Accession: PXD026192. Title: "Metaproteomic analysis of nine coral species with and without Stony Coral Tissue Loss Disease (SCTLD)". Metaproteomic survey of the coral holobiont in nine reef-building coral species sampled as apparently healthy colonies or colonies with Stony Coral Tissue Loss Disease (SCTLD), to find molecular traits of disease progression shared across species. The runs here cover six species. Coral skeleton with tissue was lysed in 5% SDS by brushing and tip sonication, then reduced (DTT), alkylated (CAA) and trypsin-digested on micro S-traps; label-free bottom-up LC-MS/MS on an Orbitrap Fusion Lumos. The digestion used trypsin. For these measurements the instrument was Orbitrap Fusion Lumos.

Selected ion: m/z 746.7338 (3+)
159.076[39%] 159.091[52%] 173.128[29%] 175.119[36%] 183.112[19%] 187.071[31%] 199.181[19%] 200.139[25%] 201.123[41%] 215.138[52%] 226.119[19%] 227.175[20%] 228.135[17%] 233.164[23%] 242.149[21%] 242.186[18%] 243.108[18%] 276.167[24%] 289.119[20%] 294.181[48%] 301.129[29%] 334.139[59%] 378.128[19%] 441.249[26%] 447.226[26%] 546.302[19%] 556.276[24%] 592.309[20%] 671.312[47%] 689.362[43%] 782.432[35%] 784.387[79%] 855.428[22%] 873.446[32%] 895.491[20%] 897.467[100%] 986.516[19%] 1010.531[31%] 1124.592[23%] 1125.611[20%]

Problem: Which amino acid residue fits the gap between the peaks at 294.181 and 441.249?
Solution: The gap equals 147.068 and corresponds to phenylalanine (F), which has a residue mass of 147.068.

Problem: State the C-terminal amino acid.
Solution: Lysine, i.e. K.

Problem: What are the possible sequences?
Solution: DAFIKNPSLQNLLLDDFFK, 99%

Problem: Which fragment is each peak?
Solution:
  159.076 a2+
  173.128 internal SL-CO
  183.112 internal SL-H2O
  187.071 b2+
  199.181 internal LL-CO
  200.139 internal NL-CO
  201.123 internal SL
  227.175 internal LL
  228.135 internal NL
  242.149 internal LQ
  242.186 internal IK
  243.108 internal QN
  294.181 y2+
  334.139 b3+
  378.128 internal DDF
  441.249 y3+
  447.226 b4+
  556.276 y4+
  689.362 b6+
  784.387 y6+
  855.428 b8-H2O+
  873.446 b8+
  897.467 y7+
  1124.592 y9+